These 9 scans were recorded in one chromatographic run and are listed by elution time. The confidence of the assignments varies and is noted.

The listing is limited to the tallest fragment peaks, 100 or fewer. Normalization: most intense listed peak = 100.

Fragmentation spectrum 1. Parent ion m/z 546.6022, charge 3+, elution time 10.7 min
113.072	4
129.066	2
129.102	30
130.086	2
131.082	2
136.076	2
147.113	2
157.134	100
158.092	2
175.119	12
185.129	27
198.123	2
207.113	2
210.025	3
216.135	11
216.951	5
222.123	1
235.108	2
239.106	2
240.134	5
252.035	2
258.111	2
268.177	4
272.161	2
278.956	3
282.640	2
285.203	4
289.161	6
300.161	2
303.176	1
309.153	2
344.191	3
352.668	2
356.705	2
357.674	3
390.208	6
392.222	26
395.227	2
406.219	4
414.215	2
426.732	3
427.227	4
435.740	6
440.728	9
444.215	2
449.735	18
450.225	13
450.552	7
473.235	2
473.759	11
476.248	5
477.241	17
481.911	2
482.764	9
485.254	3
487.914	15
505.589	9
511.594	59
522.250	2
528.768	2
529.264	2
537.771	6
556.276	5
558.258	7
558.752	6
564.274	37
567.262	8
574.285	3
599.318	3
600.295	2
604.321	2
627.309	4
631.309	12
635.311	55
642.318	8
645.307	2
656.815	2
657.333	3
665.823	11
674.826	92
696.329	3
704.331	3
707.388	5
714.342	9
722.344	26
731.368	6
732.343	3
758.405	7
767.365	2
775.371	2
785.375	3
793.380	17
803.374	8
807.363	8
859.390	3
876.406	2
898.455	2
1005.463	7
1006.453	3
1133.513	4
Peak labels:
ion	m/z
y1 +R	175.119
y2 +Q	303.176
y3 +S	390.208
y4 +S	477.241
y5 +S	564.274
y5 2+	282.640
y6 +A	635.311
y7 +S	722.344
y8 +A	793.380
b2 +AL	185.129
b3 +S	272.161
b10 2+	537.771
b14 2+	732.343
y1-NH3	158.092
y6-H2O 2+	309.153
y7-H2O	704.331
y7-H2O 2+	352.668
y8-H2O	775.371
a2	157.134
SK-H2O internal	198.123
SK internal	216.135
QE internal	258.111
SKQ internal	344.191
SKQE internal	473.235
Top hit: ALSKQEM(cam)ASASSSQR [fair, 65%]; or ALSKQE(cam)MASASSSQR [speculative, 5%]; or another sequence or form [speculative, 30%]
Observed mass: 1636.785 Da

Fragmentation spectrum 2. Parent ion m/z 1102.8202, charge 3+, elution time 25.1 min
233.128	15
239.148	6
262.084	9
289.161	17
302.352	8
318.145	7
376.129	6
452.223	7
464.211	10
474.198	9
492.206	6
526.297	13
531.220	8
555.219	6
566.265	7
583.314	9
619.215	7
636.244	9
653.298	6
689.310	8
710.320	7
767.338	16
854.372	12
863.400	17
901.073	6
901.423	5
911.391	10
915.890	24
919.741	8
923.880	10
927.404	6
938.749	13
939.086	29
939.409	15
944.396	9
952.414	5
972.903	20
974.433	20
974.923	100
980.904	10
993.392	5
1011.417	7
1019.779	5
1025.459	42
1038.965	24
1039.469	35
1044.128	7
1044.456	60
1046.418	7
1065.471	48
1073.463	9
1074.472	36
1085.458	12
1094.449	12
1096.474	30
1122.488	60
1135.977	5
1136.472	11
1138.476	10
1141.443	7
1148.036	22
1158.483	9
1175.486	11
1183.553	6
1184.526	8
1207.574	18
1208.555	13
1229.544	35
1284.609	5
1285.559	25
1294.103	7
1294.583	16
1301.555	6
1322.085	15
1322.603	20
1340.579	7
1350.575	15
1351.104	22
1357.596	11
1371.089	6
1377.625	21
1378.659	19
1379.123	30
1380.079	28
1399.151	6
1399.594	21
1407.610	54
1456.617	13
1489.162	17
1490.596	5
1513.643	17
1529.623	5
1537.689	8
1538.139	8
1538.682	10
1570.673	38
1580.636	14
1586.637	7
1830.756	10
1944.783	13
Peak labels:
ion	m/z
y10	974.433
y11 2+ +S	531.220
y13 +GG	1175.486
y17	1580.636
y20 2+ +PRN(deam)	974.923
y21 2+ +K	1038.965
y22 2+ +A	1074.472
y23 2+ +F	1148.036
y26 2+ +GQY	1322.085
y28 2+ +GG	1379.123
y29 2+ +G	1407.610
y30 2+ +Y	1489.162
y31 3+ +P	1025.459
y32 3+ +G	1044.456
b5	492.206
b11	1011.417
b12 +F	1158.483
b13 +A	1229.544
b14 +K	1357.596
b17 2+ +PRN(deam)	863.400
b28 2+	1340.579
b32 2+	1537.689
y22-H2O 2+	1065.471
b5-H2O	474.198
b11-H2O	993.392
b12-NH3	1141.443
b30-H2O 2+	1456.617
a5	464.211
parent-H2O 3+	1096.474
GPY internal	318.145
y21 2+ M+1	1039.469
Top hit: SSGPYGGGGQYFAKPRN(deam)QGGYGGSSSSSSYGSGR isolated at M+1 [fair, 70%]; or another sequence or form [speculative, 30%]
Observed mass: 3305.439 Da (M+1 peak)

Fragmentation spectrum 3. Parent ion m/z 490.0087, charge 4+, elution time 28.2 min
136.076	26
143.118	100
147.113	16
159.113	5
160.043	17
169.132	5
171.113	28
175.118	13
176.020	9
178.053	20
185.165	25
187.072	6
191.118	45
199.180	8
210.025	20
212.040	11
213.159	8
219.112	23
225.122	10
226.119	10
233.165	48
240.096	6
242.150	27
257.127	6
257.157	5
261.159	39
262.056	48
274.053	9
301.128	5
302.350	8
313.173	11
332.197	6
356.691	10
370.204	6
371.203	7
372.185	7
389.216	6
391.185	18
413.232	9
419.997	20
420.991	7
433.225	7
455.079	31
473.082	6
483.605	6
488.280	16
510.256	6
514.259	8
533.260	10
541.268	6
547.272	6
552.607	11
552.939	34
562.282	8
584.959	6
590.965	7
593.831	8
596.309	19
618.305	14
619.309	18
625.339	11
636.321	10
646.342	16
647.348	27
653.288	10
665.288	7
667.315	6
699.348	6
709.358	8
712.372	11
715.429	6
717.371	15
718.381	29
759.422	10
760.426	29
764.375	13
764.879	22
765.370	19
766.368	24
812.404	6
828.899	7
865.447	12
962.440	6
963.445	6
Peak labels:
ion	m/z
y1 +K	147.113
y2 +N	261.159
y3 +Q	389.216
y4 +V	488.280
y5 +H	625.339
y5 2+	313.173
y6 +S	712.372
y6 2+	356.691
y7 2+ +L	413.232
y9 2+ +SD	514.259
y12 2+ +FKD	709.358
y15 3+ +LQQ	596.309
b2 +AV	171.113
y3-H2O	371.203
y3-NH3	372.185
y13-H2O 2+	764.375
y13-NH3 2+	764.879
y14-NH3 2+	828.899
a2	143.118
Top hit: AVLQQFKDSDLSHVQNK [firm, 99%]
Monoisotopic mass: 1956.0065 Da; Mass error: -0.4 ppm; Explained intensity: 28%; Cleavages seen: 10 of 16; Observed mass: 1956.006 Da

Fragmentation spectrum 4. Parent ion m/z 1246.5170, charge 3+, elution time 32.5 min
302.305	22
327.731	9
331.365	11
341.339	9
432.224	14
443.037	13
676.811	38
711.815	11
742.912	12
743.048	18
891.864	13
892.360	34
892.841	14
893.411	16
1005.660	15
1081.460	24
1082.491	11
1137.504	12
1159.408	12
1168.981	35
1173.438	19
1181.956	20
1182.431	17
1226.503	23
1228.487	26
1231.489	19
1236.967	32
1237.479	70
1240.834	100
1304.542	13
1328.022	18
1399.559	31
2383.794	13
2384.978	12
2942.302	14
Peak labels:
ion	m/z
y22 2+	1168.981
y23 2+ +D	1226.503
y24 2+ +R	1304.542
b12	1399.559
b24 2+	1328.022
Top hit: NTYQGFNGMDRDYGPGSYGGMDRDYGHGSYGGQR isolated at M+2 [tentative, 60%]; or another sequence or form [tentative, 40%]
Observed mass: 3736.529 Da (M+2 peak)

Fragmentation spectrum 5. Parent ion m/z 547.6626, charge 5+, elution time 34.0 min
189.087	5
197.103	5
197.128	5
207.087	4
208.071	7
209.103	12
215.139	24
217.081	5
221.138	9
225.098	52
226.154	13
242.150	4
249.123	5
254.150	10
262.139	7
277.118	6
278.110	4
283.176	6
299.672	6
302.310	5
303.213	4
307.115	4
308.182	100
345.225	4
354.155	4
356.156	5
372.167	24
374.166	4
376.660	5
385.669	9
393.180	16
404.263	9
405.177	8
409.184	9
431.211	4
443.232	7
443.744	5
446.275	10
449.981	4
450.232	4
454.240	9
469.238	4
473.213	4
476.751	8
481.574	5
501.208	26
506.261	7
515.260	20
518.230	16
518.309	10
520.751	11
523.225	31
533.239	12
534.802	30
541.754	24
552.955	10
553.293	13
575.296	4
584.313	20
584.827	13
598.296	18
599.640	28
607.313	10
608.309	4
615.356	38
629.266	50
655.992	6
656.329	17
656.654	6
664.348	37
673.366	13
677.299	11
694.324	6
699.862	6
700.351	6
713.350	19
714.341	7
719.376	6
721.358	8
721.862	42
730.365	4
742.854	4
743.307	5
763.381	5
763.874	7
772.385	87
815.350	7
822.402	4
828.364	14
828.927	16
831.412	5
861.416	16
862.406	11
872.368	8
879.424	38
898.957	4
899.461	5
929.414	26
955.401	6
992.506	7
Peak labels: none
Top hit: no reliable match
Observed mass: 2733.277 Da

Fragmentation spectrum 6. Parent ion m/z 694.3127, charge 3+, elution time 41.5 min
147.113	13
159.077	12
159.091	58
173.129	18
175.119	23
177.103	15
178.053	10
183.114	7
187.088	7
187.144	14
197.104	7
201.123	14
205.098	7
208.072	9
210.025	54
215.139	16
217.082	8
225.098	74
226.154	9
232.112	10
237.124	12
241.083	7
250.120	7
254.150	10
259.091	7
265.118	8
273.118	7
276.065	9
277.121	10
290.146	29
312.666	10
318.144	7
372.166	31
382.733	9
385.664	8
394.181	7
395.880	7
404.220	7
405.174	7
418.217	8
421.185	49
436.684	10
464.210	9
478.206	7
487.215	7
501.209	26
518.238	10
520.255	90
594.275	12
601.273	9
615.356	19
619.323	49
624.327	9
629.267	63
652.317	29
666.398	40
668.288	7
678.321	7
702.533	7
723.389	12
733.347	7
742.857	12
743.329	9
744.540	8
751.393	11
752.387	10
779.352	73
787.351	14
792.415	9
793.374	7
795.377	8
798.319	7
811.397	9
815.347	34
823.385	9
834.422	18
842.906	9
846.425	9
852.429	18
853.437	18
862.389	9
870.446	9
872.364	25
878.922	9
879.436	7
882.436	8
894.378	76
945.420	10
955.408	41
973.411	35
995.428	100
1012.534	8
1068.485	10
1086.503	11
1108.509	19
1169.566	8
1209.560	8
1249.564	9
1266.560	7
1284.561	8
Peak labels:
ion	m/z
y2 +RD	290.146
y3 +M	421.185
y4 +V	520.255
y5 +V	619.323
y6 +C(cam)	779.352
y7 +D	894.378
y8 +T	995.428
y9 +L	1108.509
y10 +T	1209.560
b2 +SH	225.098
b3 +F	372.166
b4 +E	501.209
b5 +Q	629.267
b6 +W	815.347
b7 +G	872.364
b7 2+	436.684
b8 +T	973.411
b8 2+	487.215
b9 +L	1086.503
b10 2+ +T	594.275
y2-NH3	273.118
y11-NH3	1249.564
b6-NH3	798.319
b8-H2O	955.408
b8-H2O 2+	478.206
b9-H2O	1068.485
b11-H2O	1284.561
a2	197.104
a5	601.273
a6	787.351
a8	945.420
GT internal	159.077
TL-CO internal	187.144
TL internal	215.139
TD internal	217.082
DC(cam) internal	276.065
FEQ internal	405.174
imm(W)	159.091
Top hit: SHFEQWGTLTDC(cam)VVMRD [firm, 99%]
Monoisotopic mass: 2079.9142 Da; Mass error: +1.0 ppm; Explained intensity: 60%; Cleavages seen: 14 of 16; Observed mass: 2079.916 Da

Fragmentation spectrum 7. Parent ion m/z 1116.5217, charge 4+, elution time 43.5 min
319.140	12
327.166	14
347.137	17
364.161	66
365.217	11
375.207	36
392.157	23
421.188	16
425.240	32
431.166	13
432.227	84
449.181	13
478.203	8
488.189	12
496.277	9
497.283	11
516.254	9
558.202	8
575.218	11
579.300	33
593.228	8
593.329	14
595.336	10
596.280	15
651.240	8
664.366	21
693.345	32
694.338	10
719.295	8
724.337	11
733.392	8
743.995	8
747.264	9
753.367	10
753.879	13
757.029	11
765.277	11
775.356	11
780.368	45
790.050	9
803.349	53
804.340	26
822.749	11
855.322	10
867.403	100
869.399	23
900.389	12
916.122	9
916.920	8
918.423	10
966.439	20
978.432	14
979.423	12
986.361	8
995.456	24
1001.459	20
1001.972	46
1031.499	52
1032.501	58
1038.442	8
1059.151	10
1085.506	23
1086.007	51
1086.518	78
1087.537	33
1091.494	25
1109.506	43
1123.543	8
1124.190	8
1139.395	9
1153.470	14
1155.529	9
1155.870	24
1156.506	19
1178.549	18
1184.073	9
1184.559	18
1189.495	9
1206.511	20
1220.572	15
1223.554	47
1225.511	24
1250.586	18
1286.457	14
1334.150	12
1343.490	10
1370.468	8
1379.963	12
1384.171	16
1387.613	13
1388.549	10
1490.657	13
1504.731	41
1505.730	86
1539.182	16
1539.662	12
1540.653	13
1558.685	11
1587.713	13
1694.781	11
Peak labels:
ion	m/z
y8	1038.442
y9 +D	1153.470
y24 3+	918.423
y31 3+	1155.529
b7	803.349
b8 +P	900.389
b11 2+ +PPP	596.280
b13 2+ +PP	693.345
b33 3+	1184.559
b9-H2O	979.423
y31 3+ M+1	1155.870
Top hit: YGPQYGHPPPPPPPPEYGPHADSPVLMVYGLDQSKMNC(cam)DR isolated at M+2 [tentative, 60%]; or another sequence or form [tentative, 40%]
Observed mass: 4462.058 Da (M+2 peak)

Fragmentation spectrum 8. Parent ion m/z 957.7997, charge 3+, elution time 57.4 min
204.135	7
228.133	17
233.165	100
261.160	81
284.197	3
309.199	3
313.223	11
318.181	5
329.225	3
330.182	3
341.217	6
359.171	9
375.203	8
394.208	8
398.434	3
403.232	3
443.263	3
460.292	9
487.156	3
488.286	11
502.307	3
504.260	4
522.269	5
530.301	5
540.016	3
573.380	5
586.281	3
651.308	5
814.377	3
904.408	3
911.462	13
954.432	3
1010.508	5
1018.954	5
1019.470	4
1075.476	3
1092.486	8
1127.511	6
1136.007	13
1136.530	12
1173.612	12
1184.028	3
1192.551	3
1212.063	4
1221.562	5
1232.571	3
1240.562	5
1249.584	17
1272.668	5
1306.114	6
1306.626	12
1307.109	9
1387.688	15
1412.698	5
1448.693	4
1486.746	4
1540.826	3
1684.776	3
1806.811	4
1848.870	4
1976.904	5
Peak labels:
ion	m/z
y2 +GK	204.135
y3 +W(kyn)	394.208
y4 +Q	522.269
y5 +E	651.308
y6 +Y	814.377
y14	1806.811
y15 2+ +T	954.432
y16 2+ +E	1018.954
y17 2+ +F	1092.486
y18 2+ +S	1136.007
y19 2+ +L	1192.551
y21 2+ +GG	1249.584
y22 2+ +I	1306.114
b2 +LF	261.160
b5 +IGG	488.286
y18-NH3 2+	1127.511
y19-NH3 2+	1184.028
y20-H2O 2+	1212.063
y21-H2O 2+	1240.562
a2	233.165
a5	460.292
IGG internal	228.133
FIG internal	318.181
IGGL internal	341.217
FIGG internal	375.203
y22 2+ M+1	1306.626
Top hit: LFIGGLSFETTEESLRNYYEQW(kyn)GK [good, 90%]
Monoisotopic mass: 2870.3763 Da; Mass error: +0.3 ppm; Explained intensity: 66%; Cleavages seen: 13 of 23; Observed mass: 2870.377 Da

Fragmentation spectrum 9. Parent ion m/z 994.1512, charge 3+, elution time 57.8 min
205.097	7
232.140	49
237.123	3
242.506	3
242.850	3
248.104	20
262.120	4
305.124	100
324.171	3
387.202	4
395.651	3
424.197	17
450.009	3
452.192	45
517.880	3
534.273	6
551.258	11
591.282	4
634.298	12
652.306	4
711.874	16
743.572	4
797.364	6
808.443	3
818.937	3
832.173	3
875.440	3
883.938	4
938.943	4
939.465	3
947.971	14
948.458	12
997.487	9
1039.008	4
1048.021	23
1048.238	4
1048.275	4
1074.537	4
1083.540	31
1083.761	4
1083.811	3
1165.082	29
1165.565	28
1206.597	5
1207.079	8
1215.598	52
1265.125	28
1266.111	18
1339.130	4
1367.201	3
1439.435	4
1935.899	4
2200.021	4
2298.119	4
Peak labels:
ion	m/z
y2 +GR	232.140
y7	808.443
y13 2+	711.874
y17 2+	947.971
y18 2+ +V	997.487
y19 2+ +T	1048.021
y20 2+ +A	1083.540
y21 2+ +Y	1165.082
y22 2+ +T	1215.598
y23 2+ +V	1265.125
b2 +(carb)-GF	248.104
b3 +G	305.124
b4 +F	452.192
b5 +V	551.258
b6 +T	652.306
y19-H2O 2+	1039.008
y20-H2O 2+	1074.537
y22-H2O 2+	1206.597
y22-NH3 2+	1207.079
b6-H2O	634.298
b7-H2O	797.364
a4	424.197
FG internal	205.097
Top hit: (carb)-GFGFVTYATVEEVDAAMNARPHKVDGR [tentative, 40%]; or another sequence or form [tentative, 60%]
Observed mass: 2979.432 Da

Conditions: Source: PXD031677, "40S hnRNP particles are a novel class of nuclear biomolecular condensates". Taxon: Homo sapiens. Digest: trypsin.